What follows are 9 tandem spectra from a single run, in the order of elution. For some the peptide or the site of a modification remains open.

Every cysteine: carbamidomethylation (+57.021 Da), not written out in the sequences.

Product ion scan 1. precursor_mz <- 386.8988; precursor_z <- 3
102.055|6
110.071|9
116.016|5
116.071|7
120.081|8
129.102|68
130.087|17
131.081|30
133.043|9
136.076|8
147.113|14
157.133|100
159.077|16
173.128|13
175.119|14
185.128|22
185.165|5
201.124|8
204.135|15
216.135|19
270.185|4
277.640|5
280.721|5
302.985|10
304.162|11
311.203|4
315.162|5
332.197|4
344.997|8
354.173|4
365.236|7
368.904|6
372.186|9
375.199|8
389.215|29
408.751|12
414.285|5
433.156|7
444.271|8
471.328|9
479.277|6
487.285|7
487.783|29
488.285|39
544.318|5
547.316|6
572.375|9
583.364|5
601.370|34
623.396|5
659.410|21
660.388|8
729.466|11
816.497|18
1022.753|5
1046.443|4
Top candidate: ALSASKLVGQGK (0.99)
From protein: ATP synthase subunit 5, mitochondrial (ATP5, P09457)
Assigned peaks:
mz,ion
129.102,y_1-H2O
130.087,y_1-NH3
131.081,int. SA-CO
147.113,y_1
157.133,a_2
159.077,int. SA
173.128,int. LS-CO
185.128,b_2
201.124,int. LS
204.135,y_2
216.135,int. SK
315.162,y_3-NH3
332.197,y_3
365.236,y_7^2+
372.186,y_4-NH3
389.215,y_4
408.751,y_8^2+
444.271,y_9^2+
479.277,y_10-NH3^2+
487.783,y_10^2+
488.285,y_5
601.370,y_6
729.466,y_7
816.497,y_8

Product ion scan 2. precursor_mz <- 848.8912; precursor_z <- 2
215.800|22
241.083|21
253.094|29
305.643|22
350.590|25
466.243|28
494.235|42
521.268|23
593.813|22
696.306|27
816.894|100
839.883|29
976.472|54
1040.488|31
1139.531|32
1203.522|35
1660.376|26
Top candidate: AAVDHYTGVM[Oxidation]DCLTK (0.60); something else (0.40)
Assigned peaks:
mz,ion
466.243,a_5
494.235,b_5
521.268,y_4
839.883,parent-H2O^2+
976.472,y_9-CH4SO
1040.488,y_9
1203.522,y_10

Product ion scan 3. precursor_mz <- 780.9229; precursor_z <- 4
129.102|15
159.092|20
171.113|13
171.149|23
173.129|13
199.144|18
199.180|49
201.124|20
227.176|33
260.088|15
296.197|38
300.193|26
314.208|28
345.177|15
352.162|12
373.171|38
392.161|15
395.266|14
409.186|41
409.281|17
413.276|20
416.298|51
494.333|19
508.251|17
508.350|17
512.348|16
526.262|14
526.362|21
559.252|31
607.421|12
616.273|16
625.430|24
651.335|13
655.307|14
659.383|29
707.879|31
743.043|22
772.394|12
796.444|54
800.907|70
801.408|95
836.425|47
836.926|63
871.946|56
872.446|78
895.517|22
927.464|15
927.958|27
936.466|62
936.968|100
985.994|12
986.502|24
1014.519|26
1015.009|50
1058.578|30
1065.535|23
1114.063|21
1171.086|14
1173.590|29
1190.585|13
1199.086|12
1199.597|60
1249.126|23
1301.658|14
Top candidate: LLSIVVVGGGPTGVEAAGELQDYVHQDLRK (0.99)
From protein: Rotenone-insensitive NADH-ubiquinone oxidoreductase, mitochondrial (NDI1, P32340)
Assigned peaks:
mz,ion
129.102,y_1-H2O
171.149,int. VV-CO
173.129,int. LS-CO
199.144,int. VV
199.180,a_2
201.124,int. LS
227.176,b_2
296.197,b_3-H2O
300.193,int. SIV
314.208,b_3
409.281,b_4-H2O
413.276,int. LSIV
416.298,y_3
508.350,b_5-H2O
526.362,b_5
607.421,b_6-H2O
625.430,b_6
651.335,y_10^2+
659.383,y_5
707.879,y_11^2+
772.394,y_12^2+
796.444,y_6
800.907,y_13^2+
801.408,y_13^2+ isotope
836.425,y_14^2+
836.926,y_14^2+ isotope
871.946,y_15^2+
872.446,y_15^2+ isotope
895.517,y_7
927.464,y_16-H2O^2+
927.958,y_16-NH3^2+
936.466,y_16^2+
936.968,y_16^2+ isotope
985.994,y_17^2+
986.502,y_17^2+ isotope
1014.519,y_18^2+
1058.578,y_8
1173.590,y_9
1190.585,y_23-NH3^2+
1199.086,y_23^2+
1301.658,y_10

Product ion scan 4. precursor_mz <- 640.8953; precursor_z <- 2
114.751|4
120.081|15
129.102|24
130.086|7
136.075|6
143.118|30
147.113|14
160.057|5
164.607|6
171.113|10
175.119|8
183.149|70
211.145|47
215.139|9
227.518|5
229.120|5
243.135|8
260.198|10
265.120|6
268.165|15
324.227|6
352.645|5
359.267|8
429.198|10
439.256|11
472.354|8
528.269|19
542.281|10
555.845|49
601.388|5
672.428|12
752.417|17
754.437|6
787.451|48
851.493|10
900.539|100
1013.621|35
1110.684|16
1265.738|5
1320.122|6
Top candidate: GLPLLDAELVIK (0.99)
From protein: Protein PET122, mitochondrial (PET122, P10355)
Assigned peaks:
mz,ion
129.102,y_1-H2O
130.086,y_1-NH3
143.118,a_2
147.113,y_1
171.113,b_2
183.149,int. LP-CO
211.145,int. LP
215.139,int. EL-CO
229.120,int. LD
243.135,int. EL
260.198,y_2
268.165,b_3
324.227,int. LPL
359.267,y_3
429.198,int. LDAE
439.256,int. PLLD
472.354,y_4
555.845,y_10^2+
601.388,y_5
672.428,y_6
787.451,y_7
900.539,y_8
1013.621,y_9
1110.684,y_10

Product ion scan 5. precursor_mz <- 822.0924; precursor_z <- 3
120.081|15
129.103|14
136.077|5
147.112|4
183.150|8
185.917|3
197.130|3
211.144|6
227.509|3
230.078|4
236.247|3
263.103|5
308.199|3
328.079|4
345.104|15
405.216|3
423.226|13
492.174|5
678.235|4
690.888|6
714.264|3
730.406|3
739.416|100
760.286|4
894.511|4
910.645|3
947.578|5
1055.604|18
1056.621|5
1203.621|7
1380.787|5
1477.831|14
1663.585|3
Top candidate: DNDFADVPIPPIDPQELEALKK (0.90)
From protein: Cytochrome c oxidase assembly factor 3, mitochondrial (COA3, Q3E7B2)
Assigned peaks:
mz,ion
120.081,imm F
129.103,y_1-H2O
147.112,y_1
183.150,int. PI-CO
197.130,int. VP
211.144,int. PI
230.078,b_2
263.103,int. DF
308.199,int. PIP
328.079,b_3-NH3
345.104,b_3
423.226,int. PPID
492.174,b_4
678.235,b_6
690.888,y_12^2+
730.406,y_13-H2O^2+
739.416,y_13^2+
760.286,b_7-NH3
1055.604,y_9
1380.787,y_12
1477.831,y_13

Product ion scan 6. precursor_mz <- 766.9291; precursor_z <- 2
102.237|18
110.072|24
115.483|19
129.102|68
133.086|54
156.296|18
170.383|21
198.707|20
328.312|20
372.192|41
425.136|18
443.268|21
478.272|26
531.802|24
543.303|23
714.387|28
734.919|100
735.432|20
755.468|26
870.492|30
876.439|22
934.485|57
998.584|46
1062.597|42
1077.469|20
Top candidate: [Gln->pyro-Glu]-QFLVKDVLEAM[Oxidation]IK (0.90)
From protein: Probable 2-methylcitrate dehydratase (PDH1, Q12428)
Assigned peaks:
mz,ion
129.102,y_1-H2O
372.192,b_3
478.272,y_4
531.802,y_9^2+
714.387,b_6
755.468,y_7-CH4SO
934.485,y_8
1062.597,y_9

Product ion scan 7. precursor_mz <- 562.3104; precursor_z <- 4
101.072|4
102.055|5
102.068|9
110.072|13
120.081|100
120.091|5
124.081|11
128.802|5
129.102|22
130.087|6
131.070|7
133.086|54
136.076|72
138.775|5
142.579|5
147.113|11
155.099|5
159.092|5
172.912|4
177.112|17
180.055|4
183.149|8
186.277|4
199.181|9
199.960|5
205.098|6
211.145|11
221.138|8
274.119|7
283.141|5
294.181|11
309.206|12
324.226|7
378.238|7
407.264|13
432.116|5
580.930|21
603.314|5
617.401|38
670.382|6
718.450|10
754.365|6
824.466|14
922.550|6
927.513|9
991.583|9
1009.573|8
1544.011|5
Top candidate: ILKEEGIGSFYSGFTPILFK (0.90)
From protein: Mitochondrial phosphate carrier protein (MIR1, P23641)
Assigned peaks:
mz,ion
102.055,imm E
120.081,imm F
129.102,y_1-H2O
130.087,y_1-NH3
136.076,imm Y
147.113,y_1
183.149,int. PI-CO
199.181,a_2
205.098,int. GF
211.145,int. PI
294.181,y_2
309.206,y_5^2+
324.226,int. PIL
407.264,y_3
617.401,y_5
670.382,b_6
718.450,y_6
922.550,y_8
927.513,b_9
1009.573,y_9

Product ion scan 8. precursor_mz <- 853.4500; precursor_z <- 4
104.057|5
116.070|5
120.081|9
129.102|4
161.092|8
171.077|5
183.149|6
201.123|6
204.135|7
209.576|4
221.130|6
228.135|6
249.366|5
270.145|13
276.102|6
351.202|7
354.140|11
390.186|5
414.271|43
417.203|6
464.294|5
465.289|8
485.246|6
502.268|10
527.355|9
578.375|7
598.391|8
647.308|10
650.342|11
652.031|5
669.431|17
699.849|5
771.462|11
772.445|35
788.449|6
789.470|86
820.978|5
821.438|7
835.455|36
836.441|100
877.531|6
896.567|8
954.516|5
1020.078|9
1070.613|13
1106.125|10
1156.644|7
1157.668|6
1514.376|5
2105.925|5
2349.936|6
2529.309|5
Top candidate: STVETFISSM[Oxidation]TATADVLAM[Oxidation]AKVEVNLAAIPLGK (0.90)
From protein: Cytochrome b-c1 complex subunit Rieske, mitochondrial (RIP1, P08067)
Assigned peaks:
mz,ion
120.081,imm F
129.102,y_1-H2O
161.092,a_2
171.077,b_2-H2O
204.135,y_2
270.145,b_3-H2O
414.271,y_4
417.203,b_4
527.355,y_5
598.391,y_6
647.308,b_6-H2O
669.431,y_7
820.978,y_16^2+
877.531,y_17^2+
896.567,y_9
1020.078,y_20^2+
1070.613,y_21^2+
1106.125,y_22^2+
1156.644,y_23^2+
2529.309,y_25-NH3

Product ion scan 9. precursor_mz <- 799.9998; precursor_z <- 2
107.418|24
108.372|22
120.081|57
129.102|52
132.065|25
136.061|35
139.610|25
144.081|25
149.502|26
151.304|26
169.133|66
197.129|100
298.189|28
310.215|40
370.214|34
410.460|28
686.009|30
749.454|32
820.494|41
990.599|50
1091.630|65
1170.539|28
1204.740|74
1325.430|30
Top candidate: VVPVLTGLALASIFAK (0.90)
From protein: Altered inheritance of mitochondria protein 46, mitochondrial (AIM46, P38885)
Assigned peaks:
mz,ion
120.081,imm F
129.102,y_1-H2O
310.215,int. PVL
749.454,y_7
820.494,y_8
990.599,y_10
1204.740,y_12

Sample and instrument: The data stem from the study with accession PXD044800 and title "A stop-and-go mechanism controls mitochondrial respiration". This sample is of Saccharomyces cerevisiae origin. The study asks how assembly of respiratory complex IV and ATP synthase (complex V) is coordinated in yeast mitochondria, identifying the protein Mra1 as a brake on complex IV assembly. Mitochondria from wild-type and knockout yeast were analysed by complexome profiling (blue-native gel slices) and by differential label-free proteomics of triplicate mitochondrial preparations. Sample conditions: material: mitochondria. The protease used was trypsin. Mass spectrometer: Orbitrap Exploris 480.